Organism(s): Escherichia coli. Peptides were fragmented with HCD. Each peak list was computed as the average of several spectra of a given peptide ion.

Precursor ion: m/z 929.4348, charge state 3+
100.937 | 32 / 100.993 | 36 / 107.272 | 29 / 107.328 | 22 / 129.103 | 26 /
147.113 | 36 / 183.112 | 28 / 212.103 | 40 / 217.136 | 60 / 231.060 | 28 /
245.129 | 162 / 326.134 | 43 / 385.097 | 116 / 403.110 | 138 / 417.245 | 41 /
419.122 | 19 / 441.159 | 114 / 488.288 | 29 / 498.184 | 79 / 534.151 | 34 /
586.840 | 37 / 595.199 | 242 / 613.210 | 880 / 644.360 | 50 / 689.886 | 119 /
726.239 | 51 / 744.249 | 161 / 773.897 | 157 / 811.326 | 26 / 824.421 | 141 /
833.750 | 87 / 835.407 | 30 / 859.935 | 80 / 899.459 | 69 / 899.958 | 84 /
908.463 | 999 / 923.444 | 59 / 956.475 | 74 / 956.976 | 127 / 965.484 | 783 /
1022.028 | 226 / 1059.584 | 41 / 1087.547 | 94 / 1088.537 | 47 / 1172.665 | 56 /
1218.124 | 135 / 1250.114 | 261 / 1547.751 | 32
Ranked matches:
- Q[-17.0265]VDDGDMINPATGSDDLGGTRASIGNVK	0.99
Modifications: cyclisation to pyroglutamate on Q1; Backbone bonds with an ion: 15 of 27; Residues whose order the peaks leave open: Q1-D3, G13-D15, G18-I24, G25-V27
Peak identities:
147.113: y_1
417.245: y_4
1059.584: y_11
1172.665: y_12
586.840: y_12++
644.360: y_13++
773.897: y_16++
824.421: y_17++
859.935: y_18++
908.463: y_19++
965.484: y_20++
1022.028: y_21++
1087.547: y_22++
326.134: b_3
441.159: b_4
498.184: b_5
613.210: b_6
744.249: b_7
129.103: y_1-H2O
899.459: y_19-H2O++
899.958: y_19-NH3++
956.475: y_20-H2O++
956.976: y_20-NH3++
595.199: b_6-H2O
726.239: b_7-H2O
183.112: a_2
212.103: NP internal
217.136: MI-CO internal
231.060: DD internal
245.129: MI internal
403.110: DDGD internal
419.122: DGDM internal